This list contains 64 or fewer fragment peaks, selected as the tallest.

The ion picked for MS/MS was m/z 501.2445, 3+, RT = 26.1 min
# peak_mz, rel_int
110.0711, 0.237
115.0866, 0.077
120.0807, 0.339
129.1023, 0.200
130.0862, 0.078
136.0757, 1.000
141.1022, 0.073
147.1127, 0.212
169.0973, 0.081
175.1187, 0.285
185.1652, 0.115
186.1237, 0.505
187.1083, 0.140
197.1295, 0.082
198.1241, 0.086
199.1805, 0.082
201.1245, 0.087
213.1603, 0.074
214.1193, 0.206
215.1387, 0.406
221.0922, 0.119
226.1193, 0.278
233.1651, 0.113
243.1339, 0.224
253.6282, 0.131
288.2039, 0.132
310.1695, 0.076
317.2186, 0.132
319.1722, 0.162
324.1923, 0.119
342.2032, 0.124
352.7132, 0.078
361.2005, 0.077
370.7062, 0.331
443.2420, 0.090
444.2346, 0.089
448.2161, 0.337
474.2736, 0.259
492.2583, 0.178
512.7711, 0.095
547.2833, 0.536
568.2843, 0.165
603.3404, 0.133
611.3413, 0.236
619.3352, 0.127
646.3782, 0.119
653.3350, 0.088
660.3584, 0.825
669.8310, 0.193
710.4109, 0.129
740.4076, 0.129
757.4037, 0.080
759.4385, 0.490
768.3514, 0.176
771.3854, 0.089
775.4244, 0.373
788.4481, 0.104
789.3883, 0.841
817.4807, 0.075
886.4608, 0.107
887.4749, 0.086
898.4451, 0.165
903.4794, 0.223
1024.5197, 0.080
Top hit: YGEQDQAVHLWR (98%)
Modified residues: none
Elemental formula: C67H96N20O20
Calculated monoisotopic mass: 1500.7110 Da
Mass error: +0.5 ppm
Backbone bonds with an ion: 7 of 11
Residues whose order the peaks leave open: E3-Q4, D5-A7, H9-L10
Annotated peaks: [(110.0711, "immonium H"), (136.0757, "immonium Y"), (175.1187, "y1"), (221.0922, "b2"), (361.2005, "y2"), (512.7711, "y8^2+"), (568.2843, "y9-NH3^2+"), (611.3413, "y4"), (669.8310, "y11^2+"), (710.4109, "y5")]

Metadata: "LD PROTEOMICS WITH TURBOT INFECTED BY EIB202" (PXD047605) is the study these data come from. The sample analysed here came from Scophthalmus maximus. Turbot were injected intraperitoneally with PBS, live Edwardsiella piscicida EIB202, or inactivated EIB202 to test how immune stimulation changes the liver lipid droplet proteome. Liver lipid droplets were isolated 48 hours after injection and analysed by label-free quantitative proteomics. Experimental condition: material: liver lipid droplets; time: 48 hours post-injection; treatment: PBS injection (control). Digestion enzyme: trypsin. Fragmentation by HCD; spectra measured on Q Exactive HF.